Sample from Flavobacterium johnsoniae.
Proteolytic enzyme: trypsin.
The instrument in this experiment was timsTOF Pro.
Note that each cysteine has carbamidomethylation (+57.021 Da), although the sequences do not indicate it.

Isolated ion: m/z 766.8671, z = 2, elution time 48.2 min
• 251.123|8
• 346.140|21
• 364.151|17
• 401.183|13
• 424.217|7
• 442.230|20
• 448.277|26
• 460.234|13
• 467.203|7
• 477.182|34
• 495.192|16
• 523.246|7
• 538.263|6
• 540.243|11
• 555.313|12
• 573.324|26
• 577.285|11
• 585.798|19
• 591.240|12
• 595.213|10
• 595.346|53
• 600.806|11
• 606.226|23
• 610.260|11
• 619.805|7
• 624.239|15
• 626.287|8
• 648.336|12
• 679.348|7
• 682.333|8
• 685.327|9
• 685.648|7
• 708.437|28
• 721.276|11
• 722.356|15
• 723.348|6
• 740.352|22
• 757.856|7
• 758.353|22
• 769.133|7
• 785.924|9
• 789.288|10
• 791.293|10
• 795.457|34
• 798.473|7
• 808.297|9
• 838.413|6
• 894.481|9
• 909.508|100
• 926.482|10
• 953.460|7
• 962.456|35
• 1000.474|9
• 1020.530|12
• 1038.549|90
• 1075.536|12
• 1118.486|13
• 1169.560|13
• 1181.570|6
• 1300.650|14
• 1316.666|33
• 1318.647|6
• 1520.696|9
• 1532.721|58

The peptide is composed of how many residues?
Length: 13 residues.

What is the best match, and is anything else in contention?
ESFMENSIFSTLK [0.99]

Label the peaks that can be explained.
346.14: b3-H2O
364.15: b3
448.28: y4
477.18: b4-H2O
495.19: b4
595.35: y5
606.23: b5-H2O
624.24: b5
708.44: y6
757.86: precursor-H2O++
758.35: precursor-NH3++
795.46: y7
909.51: y8
1020.53: y9-H2O
1038.55: y9
1316.67: y11

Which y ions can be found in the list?
y4, y5, y6, y7, y8, y9 and y11.

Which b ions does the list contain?
b3, b4 and b5.

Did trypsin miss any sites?
It has none.